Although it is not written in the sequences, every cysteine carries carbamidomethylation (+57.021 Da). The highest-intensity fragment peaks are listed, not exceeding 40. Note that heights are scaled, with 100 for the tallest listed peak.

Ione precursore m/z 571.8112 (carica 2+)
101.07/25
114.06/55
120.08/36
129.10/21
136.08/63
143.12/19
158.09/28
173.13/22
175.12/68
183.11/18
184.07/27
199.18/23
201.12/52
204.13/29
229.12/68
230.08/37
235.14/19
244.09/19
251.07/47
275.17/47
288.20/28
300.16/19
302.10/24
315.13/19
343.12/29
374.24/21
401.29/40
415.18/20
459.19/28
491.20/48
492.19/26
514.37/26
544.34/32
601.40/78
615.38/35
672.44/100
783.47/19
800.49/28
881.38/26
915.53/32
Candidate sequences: {"[Acetyl]-ANDQASLLLR": "99%"}
Mods: acetylation on the N-terminus
Elemental formula: C48H83N15O17
Backbone bonds with an ion: 9 of 9
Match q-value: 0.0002
From protein: E2 ubiquitin-conjugating enzyme (D9Q98_010384, A0A9D4TRN3)
Location: 2-11
Organism: Chlorella vulgaris
Assigned peaks:
101.07: Imm-Q
114.06: b1
158.09: y1-NH3
175.12: y1
288.20: y2
315.13: a3
343.12: b3
401.29: y3
514.37: y4
601.40: y5
672.44: y6
783.47: y7-NH3
800.49: y7
915.53: y8

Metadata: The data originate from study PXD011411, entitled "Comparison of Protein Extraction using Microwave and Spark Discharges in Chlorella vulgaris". Species sampled: Chlorella vulgaris. The study compares protein extraction from the green alga Chlorella vulgaris by classical microwave treatment and by a self-developed spark discharge (plasma), and looks at protein modifications to judge which method is gentler. Proteins were recovered from the supernatant and the pellet, processed either directly after treatment or after 2 h incubation on ice. The sample: material: whole cells; treatment: spark discharge; extract: pellet; time: directly processed. Peptides were generated by digestion with trypsin. Spectra were acquired by HCD fragmentation; the instrument was Q Exactive.